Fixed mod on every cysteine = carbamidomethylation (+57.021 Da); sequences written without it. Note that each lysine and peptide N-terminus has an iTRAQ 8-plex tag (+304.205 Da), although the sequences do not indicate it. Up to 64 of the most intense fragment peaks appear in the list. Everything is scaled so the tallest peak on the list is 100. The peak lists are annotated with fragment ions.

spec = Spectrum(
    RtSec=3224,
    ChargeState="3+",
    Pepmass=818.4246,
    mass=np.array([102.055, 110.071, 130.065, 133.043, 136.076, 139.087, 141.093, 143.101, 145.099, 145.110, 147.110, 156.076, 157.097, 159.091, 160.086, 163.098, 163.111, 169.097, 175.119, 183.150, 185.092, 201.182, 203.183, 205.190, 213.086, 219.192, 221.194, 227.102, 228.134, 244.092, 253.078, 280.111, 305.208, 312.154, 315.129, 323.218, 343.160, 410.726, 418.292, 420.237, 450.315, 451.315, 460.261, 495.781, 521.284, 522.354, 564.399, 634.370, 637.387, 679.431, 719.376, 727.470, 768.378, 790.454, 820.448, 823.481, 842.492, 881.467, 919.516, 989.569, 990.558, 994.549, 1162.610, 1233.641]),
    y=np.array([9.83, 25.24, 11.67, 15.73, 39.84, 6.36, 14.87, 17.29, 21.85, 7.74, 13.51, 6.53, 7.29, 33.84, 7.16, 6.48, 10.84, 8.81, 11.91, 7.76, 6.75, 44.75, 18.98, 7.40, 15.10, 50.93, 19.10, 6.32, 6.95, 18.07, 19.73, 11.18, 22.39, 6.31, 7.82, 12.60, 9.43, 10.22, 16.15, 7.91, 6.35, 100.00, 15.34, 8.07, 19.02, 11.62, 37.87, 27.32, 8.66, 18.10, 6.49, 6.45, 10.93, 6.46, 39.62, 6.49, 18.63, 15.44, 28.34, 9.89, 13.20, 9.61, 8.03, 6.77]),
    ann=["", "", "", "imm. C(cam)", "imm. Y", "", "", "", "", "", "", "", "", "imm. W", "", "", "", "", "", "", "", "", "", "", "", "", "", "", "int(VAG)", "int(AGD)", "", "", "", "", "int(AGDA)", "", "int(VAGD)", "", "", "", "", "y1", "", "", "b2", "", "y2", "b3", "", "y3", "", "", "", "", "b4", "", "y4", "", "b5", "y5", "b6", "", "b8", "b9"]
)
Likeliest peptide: TDLWVAGDAACFYDIK
P(correct): 0.99
Mods: only the fixed ones
Molecular formula: C98[13C]14H169N25[15N]2O32S
Monoisotopic mass: 2452.2558 Da
Precursor error: -1.6 ppm
Intensity explained: 44%
Cleavages seen: 12 of 15
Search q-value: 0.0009
Residues the ladder does not order: T1-D2, G7-D8, A10-C11

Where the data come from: Species of origin: Penaeus vannamei. Recorded for this sample: material: hepatopancreas; treatment: white spot syndrome virus infection; time: 12 h post infection. Digestion of the proteins employed trypsin. MS instrument: Q Exactive HF.